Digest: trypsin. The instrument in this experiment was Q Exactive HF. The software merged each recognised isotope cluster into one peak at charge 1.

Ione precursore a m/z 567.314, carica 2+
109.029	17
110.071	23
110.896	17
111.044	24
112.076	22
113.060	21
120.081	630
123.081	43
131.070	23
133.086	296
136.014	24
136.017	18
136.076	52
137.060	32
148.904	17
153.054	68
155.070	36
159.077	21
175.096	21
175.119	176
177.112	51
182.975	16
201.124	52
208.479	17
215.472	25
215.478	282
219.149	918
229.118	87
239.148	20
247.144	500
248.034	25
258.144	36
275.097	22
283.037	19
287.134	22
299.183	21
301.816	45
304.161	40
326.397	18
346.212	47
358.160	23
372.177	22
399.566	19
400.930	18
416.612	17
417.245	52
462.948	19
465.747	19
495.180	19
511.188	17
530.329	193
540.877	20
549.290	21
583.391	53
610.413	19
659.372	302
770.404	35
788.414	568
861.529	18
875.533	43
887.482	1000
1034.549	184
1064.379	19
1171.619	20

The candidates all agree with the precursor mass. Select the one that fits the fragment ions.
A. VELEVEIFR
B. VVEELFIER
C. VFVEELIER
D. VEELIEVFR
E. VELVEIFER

VFVEELIER (C). The matched b and y ions number 3 for A, 4 for B, 10 for C, 4 for D and 4 for E.

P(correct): 99%
Fragment annotation: 175.12 y1, 304.16 y2, 417.25 y3, 530.33 y4, 659.37 y5, 788.41 y6, 887.48 y7, 1034.55 y8, 247.14 b2, 346.21 b3, 287.13 y2-NH3, 770.40 y6-H2O, 219.15 a2, 201.12 VE-CO internal, 229.12 VE internal, 358.16 VEE internal, 372.18 EEL internal, 120.08 immonium F